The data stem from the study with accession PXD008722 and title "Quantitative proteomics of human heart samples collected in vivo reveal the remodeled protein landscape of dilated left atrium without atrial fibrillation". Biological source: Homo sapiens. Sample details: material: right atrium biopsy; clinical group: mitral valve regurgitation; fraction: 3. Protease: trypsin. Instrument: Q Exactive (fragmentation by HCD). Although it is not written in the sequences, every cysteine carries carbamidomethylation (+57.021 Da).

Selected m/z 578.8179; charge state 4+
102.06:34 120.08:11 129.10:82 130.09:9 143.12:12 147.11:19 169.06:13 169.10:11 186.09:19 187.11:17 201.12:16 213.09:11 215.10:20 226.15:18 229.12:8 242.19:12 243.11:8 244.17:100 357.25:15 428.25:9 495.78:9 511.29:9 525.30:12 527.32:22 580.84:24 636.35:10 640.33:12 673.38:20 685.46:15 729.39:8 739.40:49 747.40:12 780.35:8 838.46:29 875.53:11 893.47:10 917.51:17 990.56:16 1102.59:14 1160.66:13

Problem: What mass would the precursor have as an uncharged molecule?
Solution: 2311.242 Da = 4 × (m/z − 1.00728).

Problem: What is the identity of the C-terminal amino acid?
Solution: K = lysine.

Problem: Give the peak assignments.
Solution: 147.11 y1; 244.17 y2; 357.25 y3; 685.46 y6; 875.53 y7; 990.56 y8; 495.78 y8²⁺; 1160.66 y10; 580.84 y10²⁺; 673.38 y12²⁺; 893.47 y16²⁺; 215.10 b2; 527.32 b5; 739.40 b7; 838.46 b8; 129.10 y1-H2O; 130.09 y1-NH3; 226.15 y2-H2O; 636.35 y11-NH3²⁺; 729.39 y13-NH3²⁺; 187.11 a2; 169.10 int(AP); 186.09 int(GQ); 201.12 int(SL); 213.09 int(PD); 229.12 int(DI); 242.19 int(IK); 243.11 int(GQG); 428.25 int(DIKA); 102.06 imm(E)

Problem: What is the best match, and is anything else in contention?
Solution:
1. VDIKAPDVEGQGLDW[Trp->Kynurenin]SLKIPK (highly likely)

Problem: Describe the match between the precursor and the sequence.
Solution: Since the calculated m/z is 578.8179, the error works out to +0.1 ppm.

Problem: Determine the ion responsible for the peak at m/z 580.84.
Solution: At m/z 580.84: y10²⁺, corresponding to the last 10 residues (GLDWSLKIPK), charge 2+.